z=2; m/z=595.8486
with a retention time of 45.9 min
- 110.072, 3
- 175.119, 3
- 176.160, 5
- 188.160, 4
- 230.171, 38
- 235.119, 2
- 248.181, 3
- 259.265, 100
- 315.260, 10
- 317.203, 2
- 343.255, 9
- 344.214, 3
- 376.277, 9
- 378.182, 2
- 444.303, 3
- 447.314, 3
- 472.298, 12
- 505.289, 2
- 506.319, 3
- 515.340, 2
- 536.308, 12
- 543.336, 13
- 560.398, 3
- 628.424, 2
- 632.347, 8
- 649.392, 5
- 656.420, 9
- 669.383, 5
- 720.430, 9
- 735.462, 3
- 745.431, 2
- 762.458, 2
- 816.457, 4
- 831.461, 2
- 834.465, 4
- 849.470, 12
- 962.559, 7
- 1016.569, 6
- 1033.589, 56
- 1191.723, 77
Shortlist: {"(+229.16)-LYYPHIR": 0.90}
Elemental formula: C55[13C]4H88N13[15N]O12
Precursor error: +1.3 ppm
Bond coverage: 4 of 6
Protein match: FMN reductase [NAD(P)H] (nfrA2, P94424)
Neutral mass: 1189.683 Da
Annotated peaks: imm. H (110.07), y1 (175.12), cleaved tag (230.17), a1 (315.26), b1 (343.26), y4-NH3 (505.29), b2 (506.32), b3 (669.38)

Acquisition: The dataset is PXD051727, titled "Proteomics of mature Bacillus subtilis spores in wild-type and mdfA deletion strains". The biological material was derived from Bacillus subtilis PY79. The study asks how metabolic differentiation during sporulation, which depends on the mdfA (yjbA) gene, affects the proteome of mature Bacillus subtilis spores. Wild-type and mdfA deletion spores were labelled with two TMT10plex tags (129C and 130N), combined, and split into eight high-pH reversed-phase fractions. Sample details: strain: PY79; material: mature spores; extract: high pH reversed-phase peptide fraction; fraction: 5. Cleaved with trypsin. Measurements were performed with Orbitrap Fusion as the instrument.